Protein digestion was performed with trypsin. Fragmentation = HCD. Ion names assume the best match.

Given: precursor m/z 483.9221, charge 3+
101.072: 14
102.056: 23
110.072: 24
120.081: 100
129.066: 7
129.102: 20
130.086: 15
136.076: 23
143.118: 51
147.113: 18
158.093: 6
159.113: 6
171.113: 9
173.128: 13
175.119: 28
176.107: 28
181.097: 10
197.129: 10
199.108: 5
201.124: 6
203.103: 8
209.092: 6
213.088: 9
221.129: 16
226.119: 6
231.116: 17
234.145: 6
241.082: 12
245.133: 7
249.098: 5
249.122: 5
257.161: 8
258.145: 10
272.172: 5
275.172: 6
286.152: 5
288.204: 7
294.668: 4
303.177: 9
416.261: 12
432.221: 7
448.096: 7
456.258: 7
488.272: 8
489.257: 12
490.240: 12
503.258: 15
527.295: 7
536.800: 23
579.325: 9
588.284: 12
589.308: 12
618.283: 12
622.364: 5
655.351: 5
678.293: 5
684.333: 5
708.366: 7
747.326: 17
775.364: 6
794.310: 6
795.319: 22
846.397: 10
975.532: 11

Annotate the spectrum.
Imm-F (120.08), Imm-H (110.07), y9^2+ (536.80), Imm-E (102.06), y1-H2O (129.10), y1 (147.11), b2-H2O (231.12), a2 (221.13), y1-NH3 (130.09), Imm-Q (101.07), int. PPQQH (588.28), y8 (975.53), y2-NH3 (258.15), y5-NH3^2+ (303.18), y8^2+ (488.27), y2-H2O (257.16), y2 (275.17), y5 (622.36), b2 (249.12)

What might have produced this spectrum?
FTEPPQQHPLQK
Confidence in the match: 0.99